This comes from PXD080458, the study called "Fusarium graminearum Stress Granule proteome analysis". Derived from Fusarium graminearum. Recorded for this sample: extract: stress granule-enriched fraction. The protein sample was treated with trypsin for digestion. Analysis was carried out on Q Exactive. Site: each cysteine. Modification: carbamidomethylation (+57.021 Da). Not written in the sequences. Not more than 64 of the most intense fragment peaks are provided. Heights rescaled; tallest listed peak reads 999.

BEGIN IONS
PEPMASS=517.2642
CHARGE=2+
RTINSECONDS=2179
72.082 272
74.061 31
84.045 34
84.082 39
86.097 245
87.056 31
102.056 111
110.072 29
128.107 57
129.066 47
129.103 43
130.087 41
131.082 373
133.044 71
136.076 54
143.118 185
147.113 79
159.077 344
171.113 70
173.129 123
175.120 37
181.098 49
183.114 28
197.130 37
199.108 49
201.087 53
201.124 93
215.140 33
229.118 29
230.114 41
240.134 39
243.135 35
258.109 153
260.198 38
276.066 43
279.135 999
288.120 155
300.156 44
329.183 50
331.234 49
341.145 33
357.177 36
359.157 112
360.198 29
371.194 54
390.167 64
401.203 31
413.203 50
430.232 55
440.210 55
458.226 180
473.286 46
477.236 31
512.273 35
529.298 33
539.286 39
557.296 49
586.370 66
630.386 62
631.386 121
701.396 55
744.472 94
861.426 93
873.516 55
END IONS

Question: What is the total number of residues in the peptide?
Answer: The peptide is 10 residues long.

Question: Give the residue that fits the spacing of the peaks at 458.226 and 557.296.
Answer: A difference of 99.070 is observed; it matches valine (V), residue mass 99.068.

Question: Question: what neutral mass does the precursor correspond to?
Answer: The neutral mass is 1032.514 Da, from (m/z − 1.00728) × 2.

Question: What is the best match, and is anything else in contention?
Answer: VTGAEVPTPY
Confidence: 99%

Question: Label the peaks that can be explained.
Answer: 279.14: y2 | 477.24: y4 | 201.12: b2 | 329.18: b4 | 458.23: b5 | 557.30: b6 | 183.11: b2-18 | 240.13: b3-18 | 440.21: b5-18 | 539.29: b6-18 | 173.13: a2 | 430.23: a5 | 529.30: a6 | 230.11: internal TGA | 258.11: internal GAE | 300.16: internal AEV | 357.18: internal GAEV | 359.16: internal TGAE | 72.08: imm. V | 74.06: imm. T | 84.05: imm. E-18 | 102.06: imm. E | 136.08: imm. Y

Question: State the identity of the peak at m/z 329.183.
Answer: The ion b4 accounts for m/z 329.183: the first 4 residues (VTGA), charge 1+.

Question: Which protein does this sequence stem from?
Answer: pyruvate dehydrogenase (acetyl-transferring) (FUG_LOCUS540531, A0A4U9F3K9, Gibberella zeae), residues 352 to 361 (not unique: other genes encoding it, 1).

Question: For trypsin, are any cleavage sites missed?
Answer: No, none.

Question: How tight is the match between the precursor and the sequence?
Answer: The calculated m/z comes out at 517.2637, for an error of +1.0 ppm.